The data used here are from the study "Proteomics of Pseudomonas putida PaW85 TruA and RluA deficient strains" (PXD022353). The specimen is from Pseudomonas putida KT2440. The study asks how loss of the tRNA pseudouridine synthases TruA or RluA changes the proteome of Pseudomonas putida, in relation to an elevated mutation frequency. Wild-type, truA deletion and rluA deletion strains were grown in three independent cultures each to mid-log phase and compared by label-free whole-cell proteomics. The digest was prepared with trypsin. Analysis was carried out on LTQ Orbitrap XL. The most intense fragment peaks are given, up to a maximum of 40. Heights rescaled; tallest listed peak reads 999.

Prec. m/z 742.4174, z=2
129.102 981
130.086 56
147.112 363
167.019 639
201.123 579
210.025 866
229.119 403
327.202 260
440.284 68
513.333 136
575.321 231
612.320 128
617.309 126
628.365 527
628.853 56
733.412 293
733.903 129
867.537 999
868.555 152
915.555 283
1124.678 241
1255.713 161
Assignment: EVMGSLPVRPATVK
Estimated confidence: 0.90
Mods: none
Elemental formula: C65H114N18O19S
Intensity explained: 62%
Organism: Pseudomonas putida
Order taken from the database: E1-V2, G4-L6, P7-V13
Interpreted peaks: 867.537 -> y8; 129.102 -> y1-H2O; 201.123 -> a2; 628.365 -> y12 2+; 229.119 -> b2; 147.112 -> y1; 733.412 -> precursor-H2O 2+; 1124.678 -> y11; 1255.713 -> y12; 733.903 -> precursor-NH3 2+; 130.086 -> y1-NH3